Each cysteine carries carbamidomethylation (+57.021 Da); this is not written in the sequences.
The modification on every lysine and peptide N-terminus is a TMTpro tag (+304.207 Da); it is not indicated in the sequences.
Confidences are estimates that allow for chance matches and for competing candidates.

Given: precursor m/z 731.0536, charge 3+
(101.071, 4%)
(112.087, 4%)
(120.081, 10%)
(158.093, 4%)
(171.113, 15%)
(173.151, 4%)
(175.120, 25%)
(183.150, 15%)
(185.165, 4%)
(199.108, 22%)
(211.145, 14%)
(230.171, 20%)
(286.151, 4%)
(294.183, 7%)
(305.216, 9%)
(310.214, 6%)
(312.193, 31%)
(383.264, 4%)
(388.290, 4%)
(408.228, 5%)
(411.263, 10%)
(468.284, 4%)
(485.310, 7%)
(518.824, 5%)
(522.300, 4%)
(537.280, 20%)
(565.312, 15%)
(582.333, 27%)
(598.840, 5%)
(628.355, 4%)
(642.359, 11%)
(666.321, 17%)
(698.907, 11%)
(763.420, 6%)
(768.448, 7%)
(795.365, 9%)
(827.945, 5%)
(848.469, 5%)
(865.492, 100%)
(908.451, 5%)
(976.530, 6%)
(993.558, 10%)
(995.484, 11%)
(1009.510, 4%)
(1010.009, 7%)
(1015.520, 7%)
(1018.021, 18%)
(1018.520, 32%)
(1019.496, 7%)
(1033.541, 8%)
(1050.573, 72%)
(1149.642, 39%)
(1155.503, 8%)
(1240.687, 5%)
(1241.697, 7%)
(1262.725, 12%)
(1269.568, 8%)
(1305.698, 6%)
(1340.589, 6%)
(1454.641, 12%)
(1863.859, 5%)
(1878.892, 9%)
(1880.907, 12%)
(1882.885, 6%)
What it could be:
- KNANCSIEESFQR 99%
Modifications: only the fixed ones; Elemental formula: C80[13C]14H153N23[15N]4O30S; Calculated monoisotopic mass: 2190.1348 Da; Error: +1.9 ppm; Share of listed intensity explained: 25%; Cleavages seen: 10 of 12; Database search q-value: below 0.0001; Source protein: Hydroxymethylglutaryl-CoA lyase, mitochondrial (Hmgcl, P38060); Position in protein: 137-149; Observed mass: 2190.139 Da
Peak identities:
(101.071, 4%) (Q immonium)
(112.087, 4%) (R-NH3 immonium)
(120.081, 10%) (F immonium)
(158.093, 4%) (y1-NH3)
(171.113, 15%) (unassigned)
(173.151, 4%) (unassigned)
(175.120, 25%) (y1)
(183.150, 15%) (unassigned)
(185.165, 4%) (unassigned)
(199.108, 22%) (unassigned)
(211.145, 14%) (unassigned)
(230.171, 20%) (unassigned)
(286.151, 4%) (y2-NH3)
(294.183, 7%) (unassigned)
(305.216, 9%) (whole tag)
(310.214, 6%) (unassigned)
(312.193, 31%) (unassigned)
(383.264, 4%) (unassigned)
(388.290, 4%) (unassigned)
(408.228, 5%) (unassigned)
(411.263, 10%) (unassigned)
(468.284, 4%) (unassigned)
(485.310, 7%) (unassigned)
(518.824, 5%) (b4^2)
(522.300, 4%) (unassigned)
(537.280, 20%) (y4)
(565.312, 15%) (unassigned)
(582.333, 27%) (unassigned)
(598.840, 5%) (b5^2)
(628.355, 4%) (unassigned)
(642.359, 11%) (b6^2)
(666.321, 17%) (y5)
(698.907, 11%) (b7^2)
(763.420, 6%) (b8^2)
(768.448, 7%) (unassigned)
(795.365, 9%) (y6)
(827.945, 5%) (b9^2)
(848.469, 5%) (unassigned)
(865.492, 100%) (unassigned)
(908.451, 5%) (y7)
(976.530, 6%) (unassigned)
(993.558, 10%) (unassigned)
(995.484, 11%) (y8)
(1009.510, 4%) (unassigned)
(1010.009, 7%) (unassigned)
(1015.520, 7%) (unassigned)
(1018.021, 18%) (unassigned)
(1018.520, 32%) (unassigned)
(1019.496, 7%) (unassigned)
(1033.541, 8%) (unassigned)
(1050.573, 72%) (unassigned)
(1149.642, 39%) (unassigned)
(1155.503, 8%) (y9)
(1240.687, 5%) (unassigned)
(1241.697, 7%) (unassigned)
(1262.725, 12%) (unassigned)
(1269.568, 8%) (y10)
(1305.698, 6%) (unassigned)
(1340.589, 6%) (y11)
(1454.641, 12%) (y12)
(1863.859, 5%) (unassigned)
(1878.892, 9%) (unassigned)
(1880.907, 12%) (unassigned)
(1882.885, 6%) (unassigned)

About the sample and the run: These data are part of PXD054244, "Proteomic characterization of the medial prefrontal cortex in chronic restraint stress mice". Sampled organism(s): Mus musculus. Conditions of this sample: material: medial prefrontal cortex. Peptides were generated by digestion with trypsin. Instrument = Orbitrap Fusion Lumos.